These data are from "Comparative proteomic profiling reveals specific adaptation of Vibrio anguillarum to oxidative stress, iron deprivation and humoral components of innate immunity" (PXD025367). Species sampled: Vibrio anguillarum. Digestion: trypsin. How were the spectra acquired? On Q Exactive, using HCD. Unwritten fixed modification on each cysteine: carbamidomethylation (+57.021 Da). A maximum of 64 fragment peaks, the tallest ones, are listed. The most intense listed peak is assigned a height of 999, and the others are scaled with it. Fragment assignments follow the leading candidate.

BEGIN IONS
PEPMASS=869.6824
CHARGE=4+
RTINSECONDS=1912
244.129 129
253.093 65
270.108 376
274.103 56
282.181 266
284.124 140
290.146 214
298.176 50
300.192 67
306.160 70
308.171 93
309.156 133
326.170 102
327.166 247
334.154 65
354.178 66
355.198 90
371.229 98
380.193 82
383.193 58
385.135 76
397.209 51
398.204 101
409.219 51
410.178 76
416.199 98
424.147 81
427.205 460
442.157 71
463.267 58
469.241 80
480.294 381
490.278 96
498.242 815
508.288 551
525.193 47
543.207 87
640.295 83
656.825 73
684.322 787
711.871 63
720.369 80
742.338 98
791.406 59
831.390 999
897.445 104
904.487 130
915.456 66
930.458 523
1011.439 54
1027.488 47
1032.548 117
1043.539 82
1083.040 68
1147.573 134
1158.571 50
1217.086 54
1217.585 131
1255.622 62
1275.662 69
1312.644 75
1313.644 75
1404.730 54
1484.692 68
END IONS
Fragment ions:
290.15 y2
427.21 y3
498.24 y4
684.32 y5
831.39 y6
416.20 y6²⁺
930.46 y7
1043.54 y8
1158.57 y9
1255.62 y10
1312.64 y11
656.83 y11²⁺
1484.69 y13
1027.49 y19²⁺
300.19 b3
371.23 b4
508.29 b5
720.37 b7
791.41 b8
904.49 b9
1032.55 b10
1147.57 b11
1275.66 b12
711.87 b13²⁺
1217.09 b24²⁺
410.18 y3-NH3
334.15 y5-NH3²⁺
282.18 b3-H2O
490.28 b5-H2O
1404.73 b13-H2O
480.29 a5
244.13 int. DK
253.09 int. HD
270.11 int. DGP
274.10 int. TGD
284.12 int. PDA
308.17 int. VAH
309.16 int. PQT-H2O
326.17 int. PDI
327.17 int. PQT
383.19 int. GPDI
385.14 int. DGPD
397.21 int. PDAL
398.20 int. PQTA
409.22 int. TVAH
469.24 int. PQTAA
640.30 int. PDALQD
1217.59 b24²⁺ iso1
1313.64 y11 iso1
Putative IDs: {"VTVAHPDALQDKFPQTAATGDGPDIVFWAHDR": 0.99}
Modified residues: none
Formula: C156H231N43O48
Mass error: +1.4 ppm
Matched intensity: 89%
Backbone bonds with an ion: 21 of 31
Source protein: Maltodextrin-binding protein (malE, A0AAW4AYG6)
Location: 58-89
Residues whose order the peaks leave open: V1-V3, P6-D7, P14-T19, G20-D21, D31-R32